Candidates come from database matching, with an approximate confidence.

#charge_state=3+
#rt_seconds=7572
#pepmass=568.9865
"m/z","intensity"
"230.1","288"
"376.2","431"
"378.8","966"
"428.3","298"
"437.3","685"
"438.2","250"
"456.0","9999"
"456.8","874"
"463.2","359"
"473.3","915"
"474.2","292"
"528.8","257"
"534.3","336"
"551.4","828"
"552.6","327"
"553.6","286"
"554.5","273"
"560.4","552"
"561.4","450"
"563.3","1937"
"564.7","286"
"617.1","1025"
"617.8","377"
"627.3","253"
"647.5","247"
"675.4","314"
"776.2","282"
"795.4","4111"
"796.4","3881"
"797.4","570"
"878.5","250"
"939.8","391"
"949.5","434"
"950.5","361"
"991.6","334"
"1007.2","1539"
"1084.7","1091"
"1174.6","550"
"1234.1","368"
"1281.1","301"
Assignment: [TMT6plex]-SFYPAPGPWPK[TMT6plex], probability 90%
Modifications: a TMT 6/10/11-plex tag on the N-terminus and a TMT 6/10/11-plex tag on K11
Elemental formula: C79[13C]8H123N15[15N]2O18
Precursor error: -3.8 ppm
Explained intensity: 54%
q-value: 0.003
Protein: Microtubule cross-linking factor 3 (MTCL3, Q5TF21)
Protein positions: 797-807
Organism: Homo sapiens
Measured neutral mass: 1703.938 Da
Residues whose order the peaks leave open: S1-Y3, P4-A5, P6-G7, P8-W9
What each peak is: 376.2 [y(1)], 378.8 [y(4) 2+], 456.0 [y(6) 2+], 473.3 [y(2)], 474.2 [y(2) isotope], 563.3 [precursor-H2O 3+], 617.1 [b(9) 2+], 627.3 [b(3)], 795.4 [b(5)], 949.5 [b(7)]

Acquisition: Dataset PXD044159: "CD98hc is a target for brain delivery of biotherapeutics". Taxonomy: Homo sapiens. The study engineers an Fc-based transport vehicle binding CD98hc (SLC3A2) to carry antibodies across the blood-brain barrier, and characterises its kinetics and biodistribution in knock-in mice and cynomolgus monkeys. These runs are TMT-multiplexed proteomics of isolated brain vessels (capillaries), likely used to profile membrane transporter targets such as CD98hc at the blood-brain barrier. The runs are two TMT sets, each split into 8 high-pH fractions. Brain capillaries lysed in DDM buffer, sonicated, reduced/alkylated, TCA-precipitated, LysC/trypsin digested, TMT 10-plex labelled, pooled, high-pH reversed-phase fractionated into 8 fractions; LC-MS2/MS3 on Orbitrap Fusion. Proteins were cut into peptides with trypsin. Run on Orbitrap Fusion, fragmented with CID. Low-resolution MS/MS; allow 0.5 m/z on fragment masses.